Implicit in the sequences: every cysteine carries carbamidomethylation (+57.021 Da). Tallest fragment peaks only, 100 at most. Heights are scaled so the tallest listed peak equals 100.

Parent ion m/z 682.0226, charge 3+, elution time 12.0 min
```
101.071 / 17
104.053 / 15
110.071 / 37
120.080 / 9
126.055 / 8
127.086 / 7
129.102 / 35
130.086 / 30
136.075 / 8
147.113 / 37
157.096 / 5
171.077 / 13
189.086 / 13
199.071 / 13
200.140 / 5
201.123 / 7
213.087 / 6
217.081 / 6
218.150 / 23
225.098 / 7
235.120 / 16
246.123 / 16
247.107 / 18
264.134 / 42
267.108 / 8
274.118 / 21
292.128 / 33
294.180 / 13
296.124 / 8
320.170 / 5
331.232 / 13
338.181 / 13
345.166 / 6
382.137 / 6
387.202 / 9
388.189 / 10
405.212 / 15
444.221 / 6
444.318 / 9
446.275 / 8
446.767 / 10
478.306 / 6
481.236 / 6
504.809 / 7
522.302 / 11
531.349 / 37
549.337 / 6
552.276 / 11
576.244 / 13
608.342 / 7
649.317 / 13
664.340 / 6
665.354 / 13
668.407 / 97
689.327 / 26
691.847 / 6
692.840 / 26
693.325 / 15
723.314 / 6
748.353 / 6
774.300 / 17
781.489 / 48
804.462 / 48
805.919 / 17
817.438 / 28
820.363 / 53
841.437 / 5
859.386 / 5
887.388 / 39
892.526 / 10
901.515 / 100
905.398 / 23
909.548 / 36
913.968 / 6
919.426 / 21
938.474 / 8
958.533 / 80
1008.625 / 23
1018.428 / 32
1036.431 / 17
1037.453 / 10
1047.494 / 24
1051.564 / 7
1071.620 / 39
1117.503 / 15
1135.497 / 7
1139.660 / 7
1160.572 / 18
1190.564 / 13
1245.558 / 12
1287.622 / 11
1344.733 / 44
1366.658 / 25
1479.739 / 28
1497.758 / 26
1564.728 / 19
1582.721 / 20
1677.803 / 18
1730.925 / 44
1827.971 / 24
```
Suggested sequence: ESPPHEDLMVQIHSILAK
Conf.: 99%
Other candidates: none close
Modifications: none; Chemical formula: C90H146N24O28S; Order not fixed by the main ion series: E1-S2, H5-L8
Fragment matches: 101.071 [imm(Q)], 104.053 [imm(M)], 110.071 [imm(H)], 129.102 [y1-H2O], 130.086 [y1-NH3], 147.113 [y1], 189.086 [a2], 199.071 [b2-H2O], 200.140 [y2-H2O], 201.123 [y2-NH3], 217.081 [b2], 218.150 [y2], 225.098 [internal HS], 235.120 [internal PH], 267.108 [internal HE], 296.124 [b3-H2O], 320.170 [internal IHS-H2O], 331.232 [y3], 338.181 [internal IHS], 382.137 [internal HED], 444.318 [y4], 446.275 [y8-H2O^2], 446.767 [y8-NH3^2], 504.809 [y9^2], 531.349 [y5], 668.407 [y6], 689.327 [internal PPHEDL], 723.314 [internal PHEDLM], 748.353 [b13-H2O^2], 774.300 [b7-H2O], 781.489 [y7], 817.438 [y14^2], 887.388 [b8-H2O], 892.526 [y8-NH3], 905.398 [b8], 909.548 [y8], 913.968 [b16^2], 1008.625 [y9], 1018.428 [b9-H2O], 1036.431 [b9], 1117.503 [b10-H2O], 1135.497 [b10], 1139.660 [y10], 1245.558 [b11-H2O], 1582.721 [b14-H2O], 1730.925 [y15], 1827.971 [y16]

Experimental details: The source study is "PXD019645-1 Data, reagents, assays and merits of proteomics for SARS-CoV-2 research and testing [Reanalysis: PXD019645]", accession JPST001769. Proteins were proteolysed with trypsin. Measured on Orbitrap Fusion Lumos.